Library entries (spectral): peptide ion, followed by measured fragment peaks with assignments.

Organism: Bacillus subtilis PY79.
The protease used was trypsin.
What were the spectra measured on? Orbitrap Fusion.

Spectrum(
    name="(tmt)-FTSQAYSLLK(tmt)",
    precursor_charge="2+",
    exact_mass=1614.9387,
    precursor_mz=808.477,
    data={110.0714: 4, 120.0812: (1, "imm F"), 136.0761: (2, "imm Y"), 150.0945: 1, 150.1150: 2, 150.1248: 2, 176.1602: 5, 178.2321: 3, 188.1602: 4, 230.1709: (34, "whole tag"), 248.1817: 14, 259.2668: 100, 301.2446: 1, 317.2593: 1, 329.2397: 2, 349.2450: (5, "a1"), 376.2771: (15, "y1"), 377.2401: (8, "b1"), 386.2614: 1, 434.2603: 1, 435.2934: 1, 450.2935: (2, "a2"), 478.2880: (5, "b2"), 489.3616: (7, "y2"), 537.3245: (2, "a3"), 547.3092: (2, "b3-H2O"), 565.3206: (4, "b3"), 582.3452: 2, 590.3524: 4, 602.4463: (3, "y3"), 665.3849: (4, "a4"), 675.3684: (2, "b4-H2O"), 689.4786: (8, "y4"), 693.3795: (12, "b4"), 709.4260: 7, 736.4213: (2, "a5"), 737.4205: 5, 764.4166: (11, "b5"), 786.4672: 1, 852.5419: (7, "y5"), 899.4872: (2, "a6"), 923.5804: (5, "y6"), 927.4795: (8, "b6"), 986.5112: (2, "a7"), 996.5006: (5, "b7-H2O"), 1014.5117: (11, "b7"), 1051.6353: (1, "y7"), 1099.5967: (2, "a8"), 1109.5862: (3, "b8-H2O"), 1127.5957: (5, "b8"), 1138.6688: (3, "y8"), 1239.7161: (2, "y9"), 1240.6892: (3, "b9"), 1386.7837: 2, 1440.8138: 1, 1457.8164: 14}
)
Reliability: very strong, 99%

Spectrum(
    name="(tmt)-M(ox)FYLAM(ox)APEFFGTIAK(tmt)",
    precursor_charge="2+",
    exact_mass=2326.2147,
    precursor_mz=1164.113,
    data={102.4123: 2, 108.7784: 2, 115.3321: 2, 120.0809: (2, "imm F"), 132.7761: 2, 133.5116: 2, 139.1156: 2, 150.0955: 5, 150.1110: 19, 150.1245: 3, 150.5265: 2, 176.1595: 4, 176.3253: 3, 178.2168: 4, 178.2437: 6, 178.2548: 3, 227.1029: 6, 230.1706: (42, "whole tag"), 259.2650: 100, 278.9792: 3, 285.2134: 7, 313.2083: 14, 315.0813: 3, 342.3663: 3, 360.6581: 3, 374.1720: 5, 376.2762: (20, "y1"), 377.2058: (4, "b1"), 406.2659: 13, 417.2195: 4, 432.2822: 13, 444.5082: 4, 447.3135: (23, "y2"), 460.2766: (18, "b2-CH4SO"), 513.8154: 4, 560.3992: (4, "y3"), 561.9802: 4, 569.3326: 5, 591.2750: 4, 595.3446: 19, 623.3410: (30, "b3-CH4SO"), 661.4457: (7, "y4"), 687.3362: (5, "b3"), 718.4666: (11, "y5"), 736.4254: (28, "b4-CH4SO"), 807.4639: (30, "b5-CH4SO"), 865.5385: (11, "y6"), 890.5014: 16, 962.5384: 7, 1006.7234: 6, 1012.6066: (7, "y7"), 1101.1196: 10, 1184.1740: 6, 1238.7046: (11, "y9"), 1239.7043: 29}
)
Reliability: very strong, 99%

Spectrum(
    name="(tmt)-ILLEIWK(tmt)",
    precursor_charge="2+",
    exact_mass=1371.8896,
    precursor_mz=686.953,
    data={110.0718: 4, 120.0812: 5, 123.0422: 2, 136.0762: 2, 150.1130: 2, 176.1603: 4, 181.0842: 2, 188.1603: 4, 195.0998: 2, 209.0794: 2, 230.1711: (42, "whole tag"), 248.1818: 24, 259.2669: 100, 285.2134: 2, 313.2087: 4, 315.2607: (10, "a1"), 317.1768: 3, 325.1638: 2, 343.2557: (14, "b1"), 356.2194: (2, "int. LLE"), 376.2773: (19, "y1"), 377.2072: 7, 413.2740: 2, 427.2697: 2, 432.2827: 5, 456.3403: (11, "b2"), 460.2776: 9, 464.2729: 2, 473.3303: 5, 496.2814: 3, 524.2761: 6, 562.3574: (14, "y2"), 569.4247: (7, "b3"), 571.1252: 2, 572.4001: 2, 577.3570: 2, 595.3468: 12, 605.3485: 1, 613.2448: 2, 623.3417: 3, 649.2217: 9, 651.2197: 6, 659.3444: 3, 670.4172: 2, 670.4742: (2, "a4"), 675.4421: (7, "y3"), 698.4676: (20, "b4"), 804.4852: (5, "y4"), 805.4706: 7, 811.5520: (7, "b5"), 896.4546: 2, 917.5688: (7, "y5"), 936.5748: 2, 1025.6726: 1, 1030.6526: (9, "y6"), 1051.5565: 2, 1095.5833: 5, 1096.5835: 11, 1143.7369: 2, 1145.7971: 4, 1214.7678: 15, 1235.6927: 2, 1253.7063: 13, 1901.0381: 4}
)
Reliability: very strong, 99%